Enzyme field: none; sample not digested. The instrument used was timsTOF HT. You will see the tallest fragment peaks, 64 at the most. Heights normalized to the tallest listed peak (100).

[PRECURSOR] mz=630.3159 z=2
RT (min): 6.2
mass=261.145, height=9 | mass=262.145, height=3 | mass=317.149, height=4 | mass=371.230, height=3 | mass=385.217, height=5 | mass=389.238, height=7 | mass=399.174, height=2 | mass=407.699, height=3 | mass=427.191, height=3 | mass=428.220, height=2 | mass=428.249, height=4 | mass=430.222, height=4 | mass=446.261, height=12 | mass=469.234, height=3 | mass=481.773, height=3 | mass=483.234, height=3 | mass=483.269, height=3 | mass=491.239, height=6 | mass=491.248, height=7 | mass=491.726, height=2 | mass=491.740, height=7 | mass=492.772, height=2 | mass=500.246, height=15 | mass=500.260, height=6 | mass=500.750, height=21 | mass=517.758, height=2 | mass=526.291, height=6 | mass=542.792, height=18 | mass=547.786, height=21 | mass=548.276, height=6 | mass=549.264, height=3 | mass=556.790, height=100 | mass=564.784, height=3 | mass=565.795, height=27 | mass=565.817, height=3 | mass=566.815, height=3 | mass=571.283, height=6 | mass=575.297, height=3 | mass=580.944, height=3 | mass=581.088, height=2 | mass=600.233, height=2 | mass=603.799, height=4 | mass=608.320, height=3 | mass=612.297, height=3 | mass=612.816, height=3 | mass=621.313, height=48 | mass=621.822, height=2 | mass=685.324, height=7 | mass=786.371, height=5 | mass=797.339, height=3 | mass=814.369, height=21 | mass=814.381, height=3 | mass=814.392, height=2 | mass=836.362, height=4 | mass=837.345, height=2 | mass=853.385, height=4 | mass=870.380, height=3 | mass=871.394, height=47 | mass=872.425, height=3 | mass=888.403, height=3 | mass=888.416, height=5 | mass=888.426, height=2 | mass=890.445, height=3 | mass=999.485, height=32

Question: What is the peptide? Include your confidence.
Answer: EVRGENEGKLE (secure, 99%)

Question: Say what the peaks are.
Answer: {"261.145": "y2", "389.238": "y3", "446.261": "y4", "575.297": "y5", "565.795": "y10^2", "385.217": "b3", "571.283": "b5", "685.324": "b6", "814.369": "b7", "871.394": "b8", "999.485": "b9", "500.246": "b9^2", "556.790": "b10^2", "371.230": "y3-H2O", "428.249": "y4-H2O", "797.339": "b7-NH3", "399.174": "b7-NH3^2", "853.385": "b8-H2O", "427.191": "b8-H2O^2", "491.239": "b9-H2O^2", "491.726": "b9-NH3^2", "547.786": "b10-H2O^2", "548.276": "b10-NH3^2", "786.371": "a7", "621.313": "precursor-H2O^2", "491.740": "b9-H2O^2 iso1"}

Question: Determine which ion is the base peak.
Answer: The peak at m/z 556.790 comes from b10^2, that is, the first 10 residues (EVRGENEGKL), charge 2+.

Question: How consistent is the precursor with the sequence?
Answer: The theoretical value, m/z 630.3149, yields a relative error of +1.5 ppm.

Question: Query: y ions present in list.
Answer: y2, y3, y4, y5 and y10.